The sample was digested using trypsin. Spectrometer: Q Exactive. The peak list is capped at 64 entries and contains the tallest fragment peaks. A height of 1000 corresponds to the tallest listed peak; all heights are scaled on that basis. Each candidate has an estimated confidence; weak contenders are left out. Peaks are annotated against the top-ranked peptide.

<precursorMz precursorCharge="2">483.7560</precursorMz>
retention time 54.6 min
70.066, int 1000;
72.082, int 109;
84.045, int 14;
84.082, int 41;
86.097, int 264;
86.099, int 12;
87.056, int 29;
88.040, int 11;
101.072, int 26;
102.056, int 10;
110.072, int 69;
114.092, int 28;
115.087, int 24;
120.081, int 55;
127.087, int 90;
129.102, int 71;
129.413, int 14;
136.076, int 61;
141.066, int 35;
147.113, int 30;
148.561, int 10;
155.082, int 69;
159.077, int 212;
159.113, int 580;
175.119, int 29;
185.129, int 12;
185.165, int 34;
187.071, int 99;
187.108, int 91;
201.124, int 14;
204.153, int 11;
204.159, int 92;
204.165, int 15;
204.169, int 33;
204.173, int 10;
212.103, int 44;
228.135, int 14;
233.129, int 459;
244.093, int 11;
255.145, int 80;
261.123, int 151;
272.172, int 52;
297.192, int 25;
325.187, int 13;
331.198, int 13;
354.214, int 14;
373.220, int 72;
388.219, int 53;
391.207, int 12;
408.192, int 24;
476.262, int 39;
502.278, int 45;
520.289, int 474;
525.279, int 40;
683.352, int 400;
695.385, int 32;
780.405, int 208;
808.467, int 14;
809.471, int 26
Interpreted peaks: 70.066 (immonium P) | 72.082 (immonium V) | 120.081 (immonium F) | 136.076 (immonium Y) | 159.113 (a_2) | 175.119 (y_1) | 187.108 (b_2) | 233.129 (internal PY-CO) | 255.145 (y_2-NH3) | 261.123 (internal PY) | 272.172 (y_2) | 373.220 (y_3) | 408.192 (internal PYF) | 502.278 (y_4-H2O) | 520.289 (y_4) | 683.352 (y_5) | 780.405 (y_6)
ID: SVPYFTPR
Reliability: 0.99
Modified residues: none; Elemental formula: C46H67N11O12; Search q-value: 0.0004; Neutral mass: 965.497 Da; Order not fixed by the main ion series: S1-V2
Probable co-eluting peptide: DAGPGGLALAVHGPSK (3+, m/z 482.93): 147.113 (y_1) | 187.071 (b_2) | 244.093 (b_3) | 331.198 (y_3) | 388.219 (y_4) | 525.279 (y_5) | 695.385 (y_7) | 808.467 (y_8)